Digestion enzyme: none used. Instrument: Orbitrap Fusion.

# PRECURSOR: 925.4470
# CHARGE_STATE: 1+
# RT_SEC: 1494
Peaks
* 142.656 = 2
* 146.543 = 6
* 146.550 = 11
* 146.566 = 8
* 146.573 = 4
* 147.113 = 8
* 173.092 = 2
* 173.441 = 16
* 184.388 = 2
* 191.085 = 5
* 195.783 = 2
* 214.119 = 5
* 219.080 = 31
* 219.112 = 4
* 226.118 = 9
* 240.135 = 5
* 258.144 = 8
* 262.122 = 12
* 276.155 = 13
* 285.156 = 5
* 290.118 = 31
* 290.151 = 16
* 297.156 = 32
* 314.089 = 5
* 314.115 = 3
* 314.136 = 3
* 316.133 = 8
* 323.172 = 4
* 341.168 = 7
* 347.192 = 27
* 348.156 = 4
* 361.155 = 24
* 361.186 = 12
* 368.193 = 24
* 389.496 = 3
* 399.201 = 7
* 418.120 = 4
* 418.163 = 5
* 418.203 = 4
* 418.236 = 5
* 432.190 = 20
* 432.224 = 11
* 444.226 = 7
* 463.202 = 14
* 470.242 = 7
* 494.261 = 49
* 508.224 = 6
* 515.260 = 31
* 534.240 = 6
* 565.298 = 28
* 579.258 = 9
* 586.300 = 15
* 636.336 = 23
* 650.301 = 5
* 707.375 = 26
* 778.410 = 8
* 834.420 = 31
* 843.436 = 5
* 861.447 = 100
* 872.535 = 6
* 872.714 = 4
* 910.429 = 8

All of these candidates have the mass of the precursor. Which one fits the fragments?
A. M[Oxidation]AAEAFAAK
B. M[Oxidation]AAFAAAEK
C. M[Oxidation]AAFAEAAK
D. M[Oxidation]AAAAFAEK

Answer D: M[Oxidation]AAAAFAEK. Matched b and y ions by option: 6 for A, 12 for B, 8 for C and 14 for D.

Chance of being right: 99%
Fragment annotation: y1 = 147.113; a2 = 191.085; int. AAA = 214.119; b2 = 219.080; b3-CH4SO = 226.118; y2-H2O = 258.144; a3 = 262.122; y2 = 276.155; int. AAAA = 285.156; b3 = 290.118; int. AAF = 290.151; b4-CH4SO = 297.156; y3 = 347.192; int. FAE = 348.156; b4 = 361.155; int. AAAF = 361.186; b5-CH4SO = 368.193; b5 = 432.190; y4 = 494.261; b6-CH4SO = 515.260; y5 = 565.298; b6 = 579.258; b7-CH4SO = 586.300; y6 = 636.336; b7 = 650.301; y7 = 707.375; y8 = 778.410; precursor-CH4SO = 861.447